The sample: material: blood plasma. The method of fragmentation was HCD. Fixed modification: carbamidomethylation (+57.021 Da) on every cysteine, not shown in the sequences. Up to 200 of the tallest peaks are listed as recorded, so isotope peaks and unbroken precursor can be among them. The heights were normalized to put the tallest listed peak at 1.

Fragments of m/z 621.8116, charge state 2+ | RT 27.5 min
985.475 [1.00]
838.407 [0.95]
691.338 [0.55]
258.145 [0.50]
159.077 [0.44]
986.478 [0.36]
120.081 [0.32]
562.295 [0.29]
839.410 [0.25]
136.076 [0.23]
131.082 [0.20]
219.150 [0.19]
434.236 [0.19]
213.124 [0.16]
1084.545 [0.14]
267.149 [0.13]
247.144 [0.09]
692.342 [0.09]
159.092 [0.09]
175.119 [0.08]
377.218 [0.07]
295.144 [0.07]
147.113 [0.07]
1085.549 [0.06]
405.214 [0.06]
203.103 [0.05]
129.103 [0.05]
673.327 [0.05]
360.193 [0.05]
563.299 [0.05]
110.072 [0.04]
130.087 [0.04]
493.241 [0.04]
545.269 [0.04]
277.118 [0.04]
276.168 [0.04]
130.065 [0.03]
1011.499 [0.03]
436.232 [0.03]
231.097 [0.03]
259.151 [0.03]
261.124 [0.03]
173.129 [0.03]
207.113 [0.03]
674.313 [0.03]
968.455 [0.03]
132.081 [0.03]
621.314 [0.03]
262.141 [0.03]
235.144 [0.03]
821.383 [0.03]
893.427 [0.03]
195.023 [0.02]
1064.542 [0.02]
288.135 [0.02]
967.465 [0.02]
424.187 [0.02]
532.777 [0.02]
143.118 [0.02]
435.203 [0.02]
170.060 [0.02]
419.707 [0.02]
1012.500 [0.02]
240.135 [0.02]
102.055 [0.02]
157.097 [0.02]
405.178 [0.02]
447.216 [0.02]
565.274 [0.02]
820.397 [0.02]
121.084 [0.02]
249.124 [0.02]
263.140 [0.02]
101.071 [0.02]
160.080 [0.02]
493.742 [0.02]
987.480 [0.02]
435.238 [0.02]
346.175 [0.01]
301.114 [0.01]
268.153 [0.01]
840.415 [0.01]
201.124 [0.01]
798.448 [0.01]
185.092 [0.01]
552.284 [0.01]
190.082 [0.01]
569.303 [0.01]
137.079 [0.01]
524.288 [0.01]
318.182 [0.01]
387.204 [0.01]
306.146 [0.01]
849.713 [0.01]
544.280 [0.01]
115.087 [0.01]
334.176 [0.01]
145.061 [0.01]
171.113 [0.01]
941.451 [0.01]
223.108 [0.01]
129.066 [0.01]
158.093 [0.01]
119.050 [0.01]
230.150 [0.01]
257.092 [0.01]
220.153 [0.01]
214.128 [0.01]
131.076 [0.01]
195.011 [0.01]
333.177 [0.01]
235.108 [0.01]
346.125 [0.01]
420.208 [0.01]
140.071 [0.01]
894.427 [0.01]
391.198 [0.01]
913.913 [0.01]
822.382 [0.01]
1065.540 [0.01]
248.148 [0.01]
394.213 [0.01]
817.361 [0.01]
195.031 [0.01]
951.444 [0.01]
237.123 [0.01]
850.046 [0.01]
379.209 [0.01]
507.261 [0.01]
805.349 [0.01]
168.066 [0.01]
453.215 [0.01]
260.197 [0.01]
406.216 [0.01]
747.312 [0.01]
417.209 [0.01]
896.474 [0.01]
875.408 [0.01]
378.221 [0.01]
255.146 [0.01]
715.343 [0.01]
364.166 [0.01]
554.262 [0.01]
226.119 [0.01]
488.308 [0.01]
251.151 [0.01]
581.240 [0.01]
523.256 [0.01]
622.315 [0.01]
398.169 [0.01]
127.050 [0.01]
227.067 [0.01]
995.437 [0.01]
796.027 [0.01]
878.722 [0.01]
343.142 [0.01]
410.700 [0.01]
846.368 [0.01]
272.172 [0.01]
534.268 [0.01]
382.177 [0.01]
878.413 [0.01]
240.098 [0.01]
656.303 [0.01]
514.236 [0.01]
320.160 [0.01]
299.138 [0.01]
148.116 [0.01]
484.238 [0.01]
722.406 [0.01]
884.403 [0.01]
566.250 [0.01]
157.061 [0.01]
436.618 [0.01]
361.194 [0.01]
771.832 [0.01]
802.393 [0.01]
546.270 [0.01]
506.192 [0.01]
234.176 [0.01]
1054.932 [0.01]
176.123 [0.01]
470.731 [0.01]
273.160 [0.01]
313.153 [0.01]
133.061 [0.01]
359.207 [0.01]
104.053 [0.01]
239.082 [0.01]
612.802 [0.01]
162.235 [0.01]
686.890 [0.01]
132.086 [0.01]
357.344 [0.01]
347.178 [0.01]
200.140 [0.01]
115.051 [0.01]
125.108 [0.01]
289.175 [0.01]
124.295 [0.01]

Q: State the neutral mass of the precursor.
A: The calculation (m/z − 1.00728) × 2 returns 1241.609 Da.

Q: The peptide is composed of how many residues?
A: 11 amino acid residues.

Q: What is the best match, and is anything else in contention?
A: SAVFFEQGTTR
Probability: 99%
Other candidates: none

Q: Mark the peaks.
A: 101.071: imm Q | 102.055: imm E | 120.081: imm F | 121.084: imm F+i | 131.082: a2 | 132.086: a2+i | 143.118: internal AV-CO | 158.093: y1-NH3 | 159.077: b2 | 160.080: b2+i | 171.113: internal AV | 175.119: y1 | 176.123: y1+i | 185.092: internal TT-H2O | 203.103: internal TT | 219.150: internal VF-CO | 220.153: internal VF-CO+i | 230.150: a3 | 240.135: b3-H2O | 247.144: internal VF | 248.148: internal VF+i | 249.124: internal FE-CO | 258.145: b3 | 259.151: b3+i | 267.149: internal FF-CO | 268.153: internal FF-CO+i | 276.168: y2 | 277.118: internal FE | 295.144: internal FF | 318.182: internal AVF | 346.175: y6(2+) | 359.207: y3-H2O | 377.218: y3 | 378.221: y3+i | 387.204: b4-H2O | 394.213: internal VFF | 405.178: internal FEQ | 405.214: b4 | 406.216: b4+i | 410.700: y7-H2O(2+) | 417.209: y4-NH3 | 419.707: y7(2+) | 420.208: y7(2+)+i | 424.187: internal FFE | 434.236: y4 | 435.238: y4+i | 484.238: y8-H2O(2+) | 493.241: y8(2+) | 493.742: y8(2+)+i | 523.256: internal VFFE | 524.288: a5 | 534.268: b5-H2O | 544.280: y5-H2O | 545.269: y5-NH3 | 546.270: y5-NH3+i | 552.284: b5 | 562.295: y5 | 563.299: y5+i | 612.802: precursor-H2O(2+) | 673.327: y6-H2O | 674.313: y6-NH3 | 691.338: y6 | 692.342: y6+i | 820.397: y7-H2O | 821.383: y7-NH3 | 822.382: y7-NH3+i | 838.407: y7 | 839.410: y7+i | 840.415: y7+2i | 968.455: y8-NH3 | 985.475: y8 | 986.478: y8+i | 987.480: y8+2i | 1084.545: y9 | 1085.549: y9+i

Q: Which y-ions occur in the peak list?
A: y1, y2, y3, y4, y5, y6, y7, y8 and y9.

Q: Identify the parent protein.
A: Ceruloplasmin (CP, P00450), residues 405 to 415.